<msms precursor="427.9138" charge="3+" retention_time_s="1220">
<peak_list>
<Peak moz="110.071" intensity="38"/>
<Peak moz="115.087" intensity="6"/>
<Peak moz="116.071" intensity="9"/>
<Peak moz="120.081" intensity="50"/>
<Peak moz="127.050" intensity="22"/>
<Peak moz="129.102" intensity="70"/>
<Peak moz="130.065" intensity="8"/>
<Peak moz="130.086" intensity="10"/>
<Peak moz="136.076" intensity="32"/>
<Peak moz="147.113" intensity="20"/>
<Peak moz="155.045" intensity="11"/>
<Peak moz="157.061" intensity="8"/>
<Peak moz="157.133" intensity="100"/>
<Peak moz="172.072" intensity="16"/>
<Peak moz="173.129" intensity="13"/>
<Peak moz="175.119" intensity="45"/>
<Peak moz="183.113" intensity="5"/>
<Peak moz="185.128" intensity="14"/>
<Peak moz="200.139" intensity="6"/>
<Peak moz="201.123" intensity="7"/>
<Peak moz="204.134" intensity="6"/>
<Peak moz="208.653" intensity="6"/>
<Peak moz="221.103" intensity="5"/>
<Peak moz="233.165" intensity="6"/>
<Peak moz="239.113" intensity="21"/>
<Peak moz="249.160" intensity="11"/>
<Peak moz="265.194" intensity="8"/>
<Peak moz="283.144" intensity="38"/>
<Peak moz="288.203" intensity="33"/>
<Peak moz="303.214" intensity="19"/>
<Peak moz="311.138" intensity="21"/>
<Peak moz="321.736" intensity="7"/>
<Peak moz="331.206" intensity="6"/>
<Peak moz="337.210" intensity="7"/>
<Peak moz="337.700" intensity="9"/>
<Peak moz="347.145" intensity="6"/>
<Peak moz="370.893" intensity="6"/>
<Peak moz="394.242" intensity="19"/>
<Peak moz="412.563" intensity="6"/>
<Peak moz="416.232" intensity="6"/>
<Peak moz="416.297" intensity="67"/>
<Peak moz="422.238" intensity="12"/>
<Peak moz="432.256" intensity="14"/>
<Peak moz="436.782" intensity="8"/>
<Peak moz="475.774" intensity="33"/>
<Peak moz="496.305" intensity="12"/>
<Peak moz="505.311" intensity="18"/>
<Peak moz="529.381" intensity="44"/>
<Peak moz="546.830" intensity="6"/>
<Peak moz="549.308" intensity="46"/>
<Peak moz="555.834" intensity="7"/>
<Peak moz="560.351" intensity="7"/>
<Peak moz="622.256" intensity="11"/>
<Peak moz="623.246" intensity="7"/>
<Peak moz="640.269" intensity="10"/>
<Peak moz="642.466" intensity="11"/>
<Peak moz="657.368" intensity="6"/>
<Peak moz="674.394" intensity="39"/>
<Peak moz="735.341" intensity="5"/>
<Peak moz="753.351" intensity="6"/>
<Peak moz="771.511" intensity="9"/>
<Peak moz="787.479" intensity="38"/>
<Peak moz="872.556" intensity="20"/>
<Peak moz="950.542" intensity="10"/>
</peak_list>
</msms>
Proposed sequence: AIFYINKEKR [0.99]
Mods: none | Mass error: -3.5 ppm | Share of listed intensity explained: 47% | Order not shown by the fragments: A1-I2
Fragment matches: 120.081 Imm-F, 136.076 Imm-Y, 157.133 a2, 175.119 y1, 185.128 b2, 283.144 int FY-CO, 303.214 y2, 311.138 int FY, 337.700 y5²⁺, 394.242 y6²⁺, 422.238 precursor-NH3³⁺, 432.256 y3, 475.774 y7²⁺, 549.308 y8²⁺, 560.351 y4, 657.368 y5-NH3, 674.394 y5, 787.479 y6, 950.542 y7

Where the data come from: The digesting enzyme was trypsin. The instrument was Q Exactive HF-X.